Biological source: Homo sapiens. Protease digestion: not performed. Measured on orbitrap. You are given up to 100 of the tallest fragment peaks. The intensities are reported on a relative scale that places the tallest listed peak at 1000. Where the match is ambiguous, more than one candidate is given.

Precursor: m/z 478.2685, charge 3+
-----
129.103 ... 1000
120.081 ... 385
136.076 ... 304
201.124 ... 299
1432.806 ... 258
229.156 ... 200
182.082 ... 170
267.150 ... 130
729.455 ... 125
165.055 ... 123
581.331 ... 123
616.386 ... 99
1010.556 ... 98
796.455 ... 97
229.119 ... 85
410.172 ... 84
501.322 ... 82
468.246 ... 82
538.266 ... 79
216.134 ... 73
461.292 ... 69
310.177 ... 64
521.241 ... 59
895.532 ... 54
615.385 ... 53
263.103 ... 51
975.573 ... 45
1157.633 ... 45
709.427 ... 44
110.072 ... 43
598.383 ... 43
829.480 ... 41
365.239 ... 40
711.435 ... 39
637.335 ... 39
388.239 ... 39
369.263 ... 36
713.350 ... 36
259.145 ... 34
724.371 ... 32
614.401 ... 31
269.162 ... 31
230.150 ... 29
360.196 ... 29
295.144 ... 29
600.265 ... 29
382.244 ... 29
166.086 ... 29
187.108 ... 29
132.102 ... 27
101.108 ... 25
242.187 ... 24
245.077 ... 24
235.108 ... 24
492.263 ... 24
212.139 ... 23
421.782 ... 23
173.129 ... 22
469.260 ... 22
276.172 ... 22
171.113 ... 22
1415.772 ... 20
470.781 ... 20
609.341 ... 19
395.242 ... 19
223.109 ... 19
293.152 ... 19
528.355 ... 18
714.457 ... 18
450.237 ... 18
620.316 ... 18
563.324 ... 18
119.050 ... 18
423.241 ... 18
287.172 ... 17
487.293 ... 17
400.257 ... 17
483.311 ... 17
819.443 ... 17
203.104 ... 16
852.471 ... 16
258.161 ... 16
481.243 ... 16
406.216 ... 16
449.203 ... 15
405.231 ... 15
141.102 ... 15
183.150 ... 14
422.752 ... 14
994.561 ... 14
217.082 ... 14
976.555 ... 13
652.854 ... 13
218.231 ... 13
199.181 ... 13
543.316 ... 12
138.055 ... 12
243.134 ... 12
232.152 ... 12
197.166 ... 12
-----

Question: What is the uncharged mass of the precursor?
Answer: It is 1431.784 Da, since (m/z − 1.00728) × 3 gives that value.

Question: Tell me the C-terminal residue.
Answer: Y, tyrosine.

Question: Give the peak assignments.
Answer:
* 182.082 = y1+
* 310.177 = y2+
* 468.246 = y4+
* 581.331 = y5+
* 709.427 = y6+
* 796.455 = y7+
* 895.532 = y8+
* 1010.556 = y9+
* 1157.633 = y10+
* 652.854 = y11++
* 276.172 = b2+
* 423.241 = b3+
* 538.266 = b4+
* 637.335 = b5+
* 724.371 = b6+
* 852.471 = b7+
* 293.152 = y2-NH3+
* 450.237 = y4-H2O+
* 563.324 = y5-H2O+
* 258.161 = b2-H2O+
* 259.145 = b2-NH3+
* 405.231 = b3-H2O+
* 406.216 = b3-NH3+
* 521.241 = b4-NH3+
* 620.316 = b5-NH3+
* 101.108 = a1+
* 395.242 = a3+
* 609.341 = a5+
* 269.162 = int(GTK-H2O)
* 287.172 = int(GTK)
* 400.257 = int(KLGT)
* 410.172 = int(FFD)
* 449.203 = int(FDVS)
* 120.081 = F immonium
* 136.076 = Y immonium

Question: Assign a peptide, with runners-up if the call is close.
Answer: KFFDVSKLGTKY (very high, 99%)